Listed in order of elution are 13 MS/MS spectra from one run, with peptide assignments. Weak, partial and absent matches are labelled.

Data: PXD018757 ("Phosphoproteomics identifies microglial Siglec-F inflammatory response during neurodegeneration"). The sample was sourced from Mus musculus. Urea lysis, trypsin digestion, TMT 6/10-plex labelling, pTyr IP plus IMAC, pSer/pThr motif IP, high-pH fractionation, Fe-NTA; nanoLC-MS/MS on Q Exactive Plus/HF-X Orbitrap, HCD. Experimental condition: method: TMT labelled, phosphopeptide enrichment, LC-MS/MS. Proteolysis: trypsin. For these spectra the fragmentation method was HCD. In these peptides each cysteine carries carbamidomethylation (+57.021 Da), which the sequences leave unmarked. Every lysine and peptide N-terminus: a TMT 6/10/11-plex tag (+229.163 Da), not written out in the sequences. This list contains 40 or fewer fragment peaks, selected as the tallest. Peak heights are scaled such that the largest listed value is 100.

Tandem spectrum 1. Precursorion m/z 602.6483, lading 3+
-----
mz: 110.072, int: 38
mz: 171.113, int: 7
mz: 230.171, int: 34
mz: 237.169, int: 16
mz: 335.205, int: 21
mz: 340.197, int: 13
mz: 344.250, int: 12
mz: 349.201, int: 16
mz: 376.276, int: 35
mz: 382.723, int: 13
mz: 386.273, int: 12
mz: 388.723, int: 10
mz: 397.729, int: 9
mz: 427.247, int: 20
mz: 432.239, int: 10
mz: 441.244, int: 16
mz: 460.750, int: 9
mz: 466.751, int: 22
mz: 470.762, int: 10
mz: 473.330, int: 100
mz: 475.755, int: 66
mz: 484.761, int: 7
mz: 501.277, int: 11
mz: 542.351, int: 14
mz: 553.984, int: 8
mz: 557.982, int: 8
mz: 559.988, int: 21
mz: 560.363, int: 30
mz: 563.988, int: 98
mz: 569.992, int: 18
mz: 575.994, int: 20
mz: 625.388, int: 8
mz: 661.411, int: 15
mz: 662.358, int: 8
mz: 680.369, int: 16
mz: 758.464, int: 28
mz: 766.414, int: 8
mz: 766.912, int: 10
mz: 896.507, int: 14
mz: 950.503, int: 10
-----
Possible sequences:
- RHSSPSS[Phospho]PTSPK [70%]
- RHSS[Phospho]PSSPTSPK [15%]
- RHSSPS[Phospho]SPTSPK [10%]
The doubt is over which residue is modified.
Observed mass: 1804.923 Da
Labelled peaks, assuming the first: 110.072 is imm H; 230.171 is tag ion; 237.169 is y2++; 340.197 is b4-H2O++; 349.201 is b4++; 376.276 is y1; 386.273 is b1; 388.723 is b5-H2O++; 397.729 is b5++; 432.239 is b6-H2O++; 441.244 is b6++; 473.330 is y2; 475.755 is b7-H3PO4++; 542.351 is y3-H2O; 560.363 is y3; 569.992 is parent-H3PO4+++; 661.411 is y4; 680.369 is b4-NH3; 758.464 is y5; 950.503 is b7-H3PO4

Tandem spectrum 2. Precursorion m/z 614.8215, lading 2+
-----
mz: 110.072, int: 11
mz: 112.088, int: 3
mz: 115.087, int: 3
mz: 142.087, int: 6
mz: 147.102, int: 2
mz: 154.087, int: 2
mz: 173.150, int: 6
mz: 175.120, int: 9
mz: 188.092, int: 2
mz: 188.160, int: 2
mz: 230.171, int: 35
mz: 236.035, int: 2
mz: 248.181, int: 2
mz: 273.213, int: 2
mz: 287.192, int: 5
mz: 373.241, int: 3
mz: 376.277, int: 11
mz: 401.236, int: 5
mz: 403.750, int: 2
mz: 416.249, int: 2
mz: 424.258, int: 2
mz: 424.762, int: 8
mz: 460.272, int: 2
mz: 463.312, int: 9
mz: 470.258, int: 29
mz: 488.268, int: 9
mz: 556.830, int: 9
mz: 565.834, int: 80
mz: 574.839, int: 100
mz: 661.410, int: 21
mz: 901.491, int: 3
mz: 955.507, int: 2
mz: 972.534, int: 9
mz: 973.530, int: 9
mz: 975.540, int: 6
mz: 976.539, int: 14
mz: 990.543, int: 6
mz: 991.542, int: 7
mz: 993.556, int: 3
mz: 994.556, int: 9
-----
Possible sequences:
- GGGS[Phospho]PTSK [98%]
Share of listed intensity explained: 44%
Observed mass: 1227.628 Da
Labelled peaks: 230.171 is tag ion; 287.192 is b1; 373.241 is a3; 376.277 is y1; 401.236 is b3; 463.312 is y2; 470.258 is b4-H3PO4; 565.834 is parent-H3PO4++; 661.410 is y4

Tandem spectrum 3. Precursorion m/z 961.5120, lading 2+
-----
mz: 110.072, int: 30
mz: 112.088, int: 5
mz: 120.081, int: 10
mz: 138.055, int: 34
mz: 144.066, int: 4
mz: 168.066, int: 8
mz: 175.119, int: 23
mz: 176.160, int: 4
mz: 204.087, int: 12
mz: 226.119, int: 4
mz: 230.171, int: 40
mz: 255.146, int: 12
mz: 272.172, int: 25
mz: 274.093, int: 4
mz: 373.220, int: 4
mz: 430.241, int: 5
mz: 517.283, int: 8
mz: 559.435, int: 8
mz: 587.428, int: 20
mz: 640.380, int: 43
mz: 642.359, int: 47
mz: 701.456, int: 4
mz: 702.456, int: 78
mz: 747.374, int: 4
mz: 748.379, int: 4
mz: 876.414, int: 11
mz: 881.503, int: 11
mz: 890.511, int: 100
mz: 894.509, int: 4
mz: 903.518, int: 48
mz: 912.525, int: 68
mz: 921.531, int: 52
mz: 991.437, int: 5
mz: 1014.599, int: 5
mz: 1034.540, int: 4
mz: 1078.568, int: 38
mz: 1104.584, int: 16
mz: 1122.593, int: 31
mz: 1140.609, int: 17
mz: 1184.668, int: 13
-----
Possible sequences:
- KDPSQTS[Phospho]PLGTPR [95%]
Share of listed intensity explained: 44%
Observed mass: 1921.009 Da
Labelled peaks: 112.088 is imm R-NH3; 175.119 is y1; 230.171 is tag ion; 255.146 is y2-NH3; 272.172 is y2; 373.220 is y3; 430.241 is y4; 559.435 is a1; 587.428 is b1; 640.380 is y6; 702.456 is b2; 912.525 is parent-H3PO4++; 1014.599 is b5; 1122.593 is y11-H3PO4; 1184.668 is b7-H3PO4

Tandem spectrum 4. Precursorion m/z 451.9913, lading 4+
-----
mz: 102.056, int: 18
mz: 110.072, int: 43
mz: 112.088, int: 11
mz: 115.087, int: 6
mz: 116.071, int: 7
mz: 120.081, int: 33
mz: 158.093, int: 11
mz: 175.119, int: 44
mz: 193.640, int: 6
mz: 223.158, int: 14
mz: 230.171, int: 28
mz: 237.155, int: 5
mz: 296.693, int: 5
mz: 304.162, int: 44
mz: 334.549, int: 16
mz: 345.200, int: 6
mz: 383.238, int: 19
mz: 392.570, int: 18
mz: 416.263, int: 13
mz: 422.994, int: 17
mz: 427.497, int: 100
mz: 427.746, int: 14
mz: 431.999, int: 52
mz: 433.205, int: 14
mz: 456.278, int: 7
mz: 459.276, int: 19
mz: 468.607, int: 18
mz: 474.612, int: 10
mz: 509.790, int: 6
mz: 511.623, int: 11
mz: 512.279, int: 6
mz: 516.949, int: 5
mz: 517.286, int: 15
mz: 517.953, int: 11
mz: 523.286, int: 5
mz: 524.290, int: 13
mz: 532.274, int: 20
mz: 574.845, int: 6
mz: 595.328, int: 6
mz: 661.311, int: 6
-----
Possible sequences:
- RSFS[Phospho]KEVEER [95%]
Share of listed intensity explained: 53%
Observed mass: 1803.936 Da
Labelled peaks: 102.056 is imm E; 112.088 is imm R-NH3; 120.081 is imm F; 158.093 is y1-NH3; 175.119 is y1; 193.640 is b1++; 230.171 is tag ion; 237.155 is b2++; 304.162 is y2; 345.200 is b4-H3PO4++; 427.497 is parent-H3PO4++++; 427.746 is parent-H3PO4++++ 13C; 433.205 is y3; 456.278 is b2-NH3; 509.790 is y6++; 532.274 is y4; 661.311 is y5

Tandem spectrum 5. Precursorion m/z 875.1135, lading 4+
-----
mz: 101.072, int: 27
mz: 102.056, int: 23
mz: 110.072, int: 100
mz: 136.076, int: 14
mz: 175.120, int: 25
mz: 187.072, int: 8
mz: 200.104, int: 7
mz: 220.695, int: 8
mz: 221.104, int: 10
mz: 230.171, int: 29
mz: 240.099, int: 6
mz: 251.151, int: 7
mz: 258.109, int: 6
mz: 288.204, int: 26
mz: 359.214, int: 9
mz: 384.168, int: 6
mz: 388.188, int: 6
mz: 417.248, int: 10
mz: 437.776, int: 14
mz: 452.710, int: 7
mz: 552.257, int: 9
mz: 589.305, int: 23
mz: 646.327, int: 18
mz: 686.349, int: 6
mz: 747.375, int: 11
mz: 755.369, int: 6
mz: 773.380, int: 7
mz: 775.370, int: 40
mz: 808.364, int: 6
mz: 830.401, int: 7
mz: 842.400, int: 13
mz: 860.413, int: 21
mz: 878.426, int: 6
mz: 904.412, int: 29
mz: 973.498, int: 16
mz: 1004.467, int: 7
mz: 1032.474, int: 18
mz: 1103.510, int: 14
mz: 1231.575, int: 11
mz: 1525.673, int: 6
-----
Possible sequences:
- ETEGEEQAQYM[Oxidation]HVGS[Phospho]CQHLSSS[Phospho]AEELR [50%]
- ETEGEEQAQY[Phospho]M[Oxidation]HVGSCQHLSSS[Phospho]AEELR [35%]
- ETEGEEQAQYM[Oxidation]HVGS[Phospho]CQHLSS[Phospho]SAEELR [5%]
- ETEGEEQAQY[Phospho]M[Oxidation]HVGSCQHLSS[Phospho]SAEELR [5%]
The doubt is over which residue is modified.
Observed mass: 3496.425 Da
Labelled peaks, assuming the first: 101.072 is imm Q; 102.056 is imm E; 110.072 is imm H; 136.076 is imm Y; 175.120 is y1; 187.072 is EG internal; 200.104 is QA internal; 230.171 is tag ion; 240.099 is EQ-H2O internal; 251.151 is HL internal; 258.109 is EQ internal; 288.204 is y2; 359.214 is b1; 384.168 is M[Oxidation]HV internal; 417.248 is y3; 589.305 is b3; 646.327 is b4; 686.349 is y6-H3PO4; 747.375 is a5; 773.380 is y7-H3PO4; 775.370 is b5; 860.413 is y8-H3PO4; 904.412 is b6; 973.498 is y9-H3PO4; 1032.474 is b7; 1103.510 is b8; 1231.575 is b9

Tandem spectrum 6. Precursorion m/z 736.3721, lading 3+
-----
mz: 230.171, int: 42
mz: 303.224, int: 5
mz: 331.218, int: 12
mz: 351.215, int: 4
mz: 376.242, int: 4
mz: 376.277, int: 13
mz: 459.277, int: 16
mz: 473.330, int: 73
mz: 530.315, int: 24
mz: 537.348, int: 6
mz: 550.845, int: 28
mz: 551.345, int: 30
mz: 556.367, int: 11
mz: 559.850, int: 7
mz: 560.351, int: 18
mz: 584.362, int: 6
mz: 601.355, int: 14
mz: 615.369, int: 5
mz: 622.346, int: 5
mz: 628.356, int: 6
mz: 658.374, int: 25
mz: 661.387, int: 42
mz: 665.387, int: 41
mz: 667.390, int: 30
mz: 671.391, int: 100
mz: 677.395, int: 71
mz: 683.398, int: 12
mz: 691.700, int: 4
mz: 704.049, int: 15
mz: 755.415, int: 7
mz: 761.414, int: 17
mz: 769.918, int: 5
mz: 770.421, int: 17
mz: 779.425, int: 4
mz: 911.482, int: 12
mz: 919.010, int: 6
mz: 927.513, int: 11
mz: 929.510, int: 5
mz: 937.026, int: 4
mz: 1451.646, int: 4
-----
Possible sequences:
- TQAAGPSS[Phospho]PPRPPT[Phospho]PK [80%]
- TQAAGPS[Phospho]SPPRPPT[Phospho]PK [15%]
The doubt is over which residue is modified.
Observed mass: 2206.094 Da
Labelled peaks, assuming the first: 230.171 is tag ion; 303.224 is a1; 331.218 is b1; 351.215 is PPR internal; 376.277 is y1; 459.277 is b2; 473.330 is y2; 530.315 is b3; 550.845 is y8-H3PO4++; 551.345 is y8-H3PO4++ 13C; 556.367 is y3-H3PO4; 601.355 is b4; 658.374 is b5; 911.482 is b8-H3PO4

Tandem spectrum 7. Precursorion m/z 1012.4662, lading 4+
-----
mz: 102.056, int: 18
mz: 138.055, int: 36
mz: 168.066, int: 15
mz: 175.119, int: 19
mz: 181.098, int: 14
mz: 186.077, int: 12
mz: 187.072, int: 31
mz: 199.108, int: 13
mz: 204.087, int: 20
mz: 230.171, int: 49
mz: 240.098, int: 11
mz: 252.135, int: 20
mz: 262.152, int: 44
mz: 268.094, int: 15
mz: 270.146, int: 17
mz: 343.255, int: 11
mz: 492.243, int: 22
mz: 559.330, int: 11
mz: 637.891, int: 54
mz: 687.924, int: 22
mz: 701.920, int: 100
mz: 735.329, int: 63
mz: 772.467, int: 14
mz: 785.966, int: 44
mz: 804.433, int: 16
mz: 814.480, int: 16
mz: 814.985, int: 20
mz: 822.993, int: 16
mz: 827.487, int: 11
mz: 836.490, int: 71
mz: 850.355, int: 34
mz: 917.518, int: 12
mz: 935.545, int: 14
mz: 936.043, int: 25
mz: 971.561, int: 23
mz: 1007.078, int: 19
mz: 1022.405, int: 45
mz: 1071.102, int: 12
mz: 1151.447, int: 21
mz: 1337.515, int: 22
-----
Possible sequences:
- LSESSALKQPATPTAAESS[Phospho]EGEGEEGDDGGETESR [45%]
- LSESSALKQPATPTAAES[Phospho]SEGEGEEGDDGGETESR [45%]
- LSESSALKQPAT[Phospho]PTAAESSEGEGEEGDDGGETESR [5%]
The doubt is over which residue is modified.
Observed mass: 4045.836 Da
Labelled peaks, assuming the first: 102.056 is imm E; 175.119 is y1; 181.098 is TP-H2O internal; 187.072 is EG internal; 199.108 is TP internal; 230.171 is tag ion; 252.135 is PAT-H2O internal; 262.152 is y2; 270.146 is PAT internal; 343.255 is b1; 492.243 is y4; 559.330 is b3; 637.891 is b8++; 701.920 is b9++; 735.329 is y7; 785.966 is b11++; 804.433 is b6; 827.487 is b12-H2O++; 836.490 is b12++; 850.355 is y8; 917.518 is b7; 935.545 is b14++; 936.043 is b14++ 13C; 1022.405 is y10; 1071.102 is b17++; 1151.447 is y11; 1337.515 is y13

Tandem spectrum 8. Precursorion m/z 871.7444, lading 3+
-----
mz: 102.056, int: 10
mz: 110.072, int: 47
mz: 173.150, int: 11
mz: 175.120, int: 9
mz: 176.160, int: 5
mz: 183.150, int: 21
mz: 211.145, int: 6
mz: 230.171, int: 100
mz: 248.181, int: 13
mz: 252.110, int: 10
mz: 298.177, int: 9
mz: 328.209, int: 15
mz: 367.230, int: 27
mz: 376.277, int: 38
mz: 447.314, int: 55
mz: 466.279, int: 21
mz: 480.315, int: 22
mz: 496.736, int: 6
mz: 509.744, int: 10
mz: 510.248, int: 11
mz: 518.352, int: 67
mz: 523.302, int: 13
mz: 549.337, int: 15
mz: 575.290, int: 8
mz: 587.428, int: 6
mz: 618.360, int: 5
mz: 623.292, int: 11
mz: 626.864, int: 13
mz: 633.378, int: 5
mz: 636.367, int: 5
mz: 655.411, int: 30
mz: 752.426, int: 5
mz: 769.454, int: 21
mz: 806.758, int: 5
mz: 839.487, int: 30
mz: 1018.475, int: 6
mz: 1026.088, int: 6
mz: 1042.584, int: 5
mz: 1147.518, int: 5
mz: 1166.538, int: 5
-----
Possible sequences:
- HLS[Phospho]STS[Phospho]DDEPLSSVNHAAK [25%]
- HLSS[Phospho]TS[Phospho]DDEPLSSVNHAAK [25%]
- HLSST[Phospho]S[Phospho]DDEPLSSVNHAAK [15%]
- HLSS[Phospho]T[Phospho]SDDEPLSSVNHAAK [15%]
- something else [20%]
The doubt is over which residue is modified.
Observed mass: 2612.211 Da
Labelled peaks, assuming the first: 102.056 is imm E; 110.072 is imm H; 183.150 is PL-CO internal; 211.145 is PL internal; 230.171 is tag ion; 252.110 is NH internal; 298.177 is PLS internal; 328.209 is y4++; 367.230 is b1; 376.277 is y1; 447.314 is y2; 480.315 is b2; 518.352 is y3; 549.337 is b3-H3PO4; 626.864 is y10++; 636.367 is b4-H3PO4; 655.411 is y4; 752.426 is y5-NH3; 769.454 is y5; 1042.584 is y8

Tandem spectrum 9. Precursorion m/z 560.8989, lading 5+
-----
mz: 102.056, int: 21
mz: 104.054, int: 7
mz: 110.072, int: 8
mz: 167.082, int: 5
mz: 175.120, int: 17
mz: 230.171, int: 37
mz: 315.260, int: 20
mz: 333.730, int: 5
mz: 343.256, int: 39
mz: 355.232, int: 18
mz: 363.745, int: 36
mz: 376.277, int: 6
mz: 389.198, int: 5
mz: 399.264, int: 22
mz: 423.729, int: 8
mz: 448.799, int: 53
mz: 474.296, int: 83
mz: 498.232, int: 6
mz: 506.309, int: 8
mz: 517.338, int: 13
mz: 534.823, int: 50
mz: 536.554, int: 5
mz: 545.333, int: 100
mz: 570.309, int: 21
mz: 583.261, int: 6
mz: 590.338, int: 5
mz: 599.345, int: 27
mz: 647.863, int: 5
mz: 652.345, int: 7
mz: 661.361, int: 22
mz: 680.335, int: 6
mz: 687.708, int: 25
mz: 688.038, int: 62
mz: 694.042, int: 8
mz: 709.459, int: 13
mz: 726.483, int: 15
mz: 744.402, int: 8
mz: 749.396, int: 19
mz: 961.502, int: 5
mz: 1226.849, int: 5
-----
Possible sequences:
- IMAPPERDLS[Phospho]PSEGDVAPPKR [95%]
Share of listed intensity explained: 76%
Observed mass: 2799.458 Da
Labelled peaks: 102.056 is imm E; 104.054 is imm M; 175.120 is y1; 230.171 is tag ion; 315.260 is a1; 343.256 is b1; 355.232 is y4-NH3++; 363.745 is y4++; 399.264 is y5++; 448.799 is y6++; 474.296 is b2; 498.232 is PERD internal; 506.309 is y7++; 517.338 is a3; 534.823 is y8++; 545.333 is b3; 570.309 is b8++; 590.338 is y9-H2O++; 599.345 is y9++; 661.361 is b10-H3PO4++; 709.459 is y4-NH3; 726.483 is y4

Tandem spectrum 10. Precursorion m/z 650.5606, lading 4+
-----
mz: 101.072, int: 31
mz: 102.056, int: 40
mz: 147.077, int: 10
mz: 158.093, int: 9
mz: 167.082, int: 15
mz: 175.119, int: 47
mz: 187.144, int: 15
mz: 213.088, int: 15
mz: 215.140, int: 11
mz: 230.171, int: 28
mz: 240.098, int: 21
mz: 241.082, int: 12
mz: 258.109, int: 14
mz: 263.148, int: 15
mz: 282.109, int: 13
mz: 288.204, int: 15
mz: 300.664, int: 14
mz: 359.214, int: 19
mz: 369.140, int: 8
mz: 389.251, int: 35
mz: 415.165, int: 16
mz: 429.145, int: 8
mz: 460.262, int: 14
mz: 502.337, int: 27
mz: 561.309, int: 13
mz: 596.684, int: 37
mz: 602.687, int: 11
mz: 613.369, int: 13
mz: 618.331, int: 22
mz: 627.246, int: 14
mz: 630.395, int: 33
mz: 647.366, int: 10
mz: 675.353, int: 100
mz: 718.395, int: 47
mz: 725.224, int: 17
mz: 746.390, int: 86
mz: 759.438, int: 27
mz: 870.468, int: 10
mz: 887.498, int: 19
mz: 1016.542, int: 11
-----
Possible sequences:
- ETTGGAPTM[Oxidation]S[Phospho]PDLEQEQLTIR [85%]
- ETTGGAPT[Phospho]M[Oxidation]SPDLEQEQLTIR [15%]
The doubt is over which residue is modified.
Share of listed intensity explained: 80%
Observed mass: 2598.213 Da
Labelled peaks, assuming the first: 101.072 is imm Q; 102.056 is imm E; 158.093 is y1-NH3; 175.119 is y1; 187.144 is LT-CO internal; 213.088 is PD internal; 215.140 is LT internal; 230.171 is tag ion; 240.098 is EQ-H2O internal; 258.109 is EQ internal; 288.204 is y2; 359.214 is b1; 389.251 is y3; 460.262 is b2; 502.337 is y4; 561.309 is b3; 613.369 is y5-NH3; 618.331 is b4; 630.395 is y5; 675.353 is b5; 718.395 is a6; 725.224 is PTM[Oxidation]S[Phospho]PD internal; 746.390 is b6; 759.438 is y6; 870.468 is y7-NH3; 887.498 is y7; 1016.542 is y8

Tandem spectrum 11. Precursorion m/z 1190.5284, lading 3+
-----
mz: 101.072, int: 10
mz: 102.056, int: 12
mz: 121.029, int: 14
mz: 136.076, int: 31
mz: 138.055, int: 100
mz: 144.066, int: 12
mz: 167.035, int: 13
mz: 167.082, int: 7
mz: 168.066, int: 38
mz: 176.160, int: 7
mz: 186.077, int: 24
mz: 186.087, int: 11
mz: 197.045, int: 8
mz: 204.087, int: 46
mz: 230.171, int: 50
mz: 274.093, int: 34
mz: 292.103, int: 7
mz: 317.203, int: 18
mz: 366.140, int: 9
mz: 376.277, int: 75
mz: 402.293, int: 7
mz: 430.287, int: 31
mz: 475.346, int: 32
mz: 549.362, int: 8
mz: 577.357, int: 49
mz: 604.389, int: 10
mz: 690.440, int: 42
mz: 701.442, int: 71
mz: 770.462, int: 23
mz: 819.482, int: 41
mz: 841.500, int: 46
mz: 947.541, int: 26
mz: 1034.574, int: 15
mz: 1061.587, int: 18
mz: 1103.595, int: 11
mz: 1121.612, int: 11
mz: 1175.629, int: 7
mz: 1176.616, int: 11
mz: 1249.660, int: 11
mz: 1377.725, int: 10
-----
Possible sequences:
- SLFLEQSSAGQYTNS[Phospho]DEEDGYAS[Phospho]PEVK [40%]
- SLFLEQSSAGQYT[Phospho]NSDEEDGYAS[Phospho]PEVK [30%]
- SLFLEQSSAGQY[Phospho]TNSDEEDGYAS[Phospho]PEVK [25%]
The doubt is over which residue is modified.
Observed mass: 3568.563 Da
Labelled peaks, assuming the first: 101.072 is imm Q; 102.056 is imm E; 136.076 is imm Y; 186.087 is GQ internal; 230.171 is tag ion; 317.203 is b1; 376.277 is y1; 402.293 is a2; 430.287 is b2; 475.346 is y2; 549.362 is a3; 577.357 is b3; 604.389 is y3; 690.440 is b4; 701.442 is y4; 770.462 is y5-H3PO4; 819.482 is b5; 841.500 is y6-H3PO4; 947.541 is b6; 1034.574 is b7; 1061.587 is y8-H3PO4; 1103.595 is b8-H2O; 1121.612 is b8; 1176.616 is y9-H3PO4; 1249.660 is b10; 1377.725 is b11

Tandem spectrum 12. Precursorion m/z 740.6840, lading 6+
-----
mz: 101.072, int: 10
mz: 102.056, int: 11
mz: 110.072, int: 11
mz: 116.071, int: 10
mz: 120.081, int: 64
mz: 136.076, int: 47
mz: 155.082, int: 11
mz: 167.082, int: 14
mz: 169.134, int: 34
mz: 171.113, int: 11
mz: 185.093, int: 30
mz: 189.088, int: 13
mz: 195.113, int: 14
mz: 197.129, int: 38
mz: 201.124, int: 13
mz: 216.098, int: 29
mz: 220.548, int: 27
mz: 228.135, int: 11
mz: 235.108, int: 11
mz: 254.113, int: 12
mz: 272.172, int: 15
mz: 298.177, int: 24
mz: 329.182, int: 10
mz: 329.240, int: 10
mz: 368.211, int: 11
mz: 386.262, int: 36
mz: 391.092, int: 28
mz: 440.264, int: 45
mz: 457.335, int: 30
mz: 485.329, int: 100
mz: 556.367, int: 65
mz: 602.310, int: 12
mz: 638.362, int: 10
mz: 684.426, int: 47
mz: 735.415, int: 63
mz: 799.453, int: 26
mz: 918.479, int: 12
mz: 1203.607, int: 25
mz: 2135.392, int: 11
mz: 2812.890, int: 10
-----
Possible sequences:
- VGVAQDTDDCDDFDISQLNLTPVTSTTPSTNS[Phospho]PPTPAPR [85%]
- something else [15%]
Share of listed intensity explained: 84%
Observed mass: 4438.060 Da
Labelled peaks: 101.072 is imm Q; 120.081 is imm F; 167.082 is PS-H2O internal; 169.134 is PV-CO internal; 171.113 is VA internal; 185.093 is PS internal; 189.088 is TS internal; 195.113 is PP internal; 197.129 is PV internal; 201.124 is IS internal; 216.098 is SQ internal; 228.135 is LN internal; 272.172 is y2; 298.177 is TPV internal; 329.182 is ISQ internal; 329.240 is b1; 368.211 is y7++; 386.262 is b2; 391.092 is DDC internal; 440.264 is y4; 457.335 is a3; 485.329 is b3; 556.367 is b4; 602.310 is y12-H3PO4++; 638.362 is y6; 684.426 is b5; 735.415 is y7; 799.453 is b6; 918.479 is y9-H3PO4; 1203.607 is y12-H3PO4

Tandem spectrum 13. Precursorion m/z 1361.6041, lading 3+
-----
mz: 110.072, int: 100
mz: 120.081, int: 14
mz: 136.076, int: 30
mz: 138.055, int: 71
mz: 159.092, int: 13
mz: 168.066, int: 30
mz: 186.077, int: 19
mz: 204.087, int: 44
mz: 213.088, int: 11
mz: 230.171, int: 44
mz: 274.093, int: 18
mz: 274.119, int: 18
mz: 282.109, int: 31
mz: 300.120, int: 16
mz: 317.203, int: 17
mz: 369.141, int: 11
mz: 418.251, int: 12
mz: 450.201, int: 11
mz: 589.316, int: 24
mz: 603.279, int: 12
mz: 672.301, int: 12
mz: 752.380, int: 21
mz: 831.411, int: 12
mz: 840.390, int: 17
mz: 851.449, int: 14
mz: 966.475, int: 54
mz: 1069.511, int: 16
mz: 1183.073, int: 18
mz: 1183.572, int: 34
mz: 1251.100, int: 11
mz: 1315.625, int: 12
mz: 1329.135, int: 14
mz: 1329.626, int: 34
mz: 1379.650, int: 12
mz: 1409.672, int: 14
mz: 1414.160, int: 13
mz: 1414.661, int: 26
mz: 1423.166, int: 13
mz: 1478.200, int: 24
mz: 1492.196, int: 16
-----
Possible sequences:
- STGNYVDFYSAARPYSELNYETSHYPAS[Phospho]PDSWV [85%]
- something else [15%]
Share of listed intensity explained: 70%
Observed mass: 4081.790 Da
Labelled peaks: 110.072 is imm H; 120.081 is imm F; 136.076 is imm Y; 159.092 is imm W; 213.088 is PD internal; 230.171 is tag ion; 274.119 is SW internal; 282.109 is PDS-H2O internal; 300.120 is PDS internal; 317.203 is b1; 418.251 is b2; 589.316 is b4; 603.279 is y5; 672.301 is y6-H3PO4; 752.380 is b5; 831.411 is b13++; 840.390 is y8-H3PO4; 851.449 is b6; 966.475 is b7; 1069.511 is b17++; 1183.073 is b19++; 1183.572 is b19++ 13C; 1329.135 is b21++; 1329.626 is b21++ 13C; 1379.650 is b22++; 1414.160 is b23-H2O++; 1414.661 is b23-NH3++; 1423.166 is b23++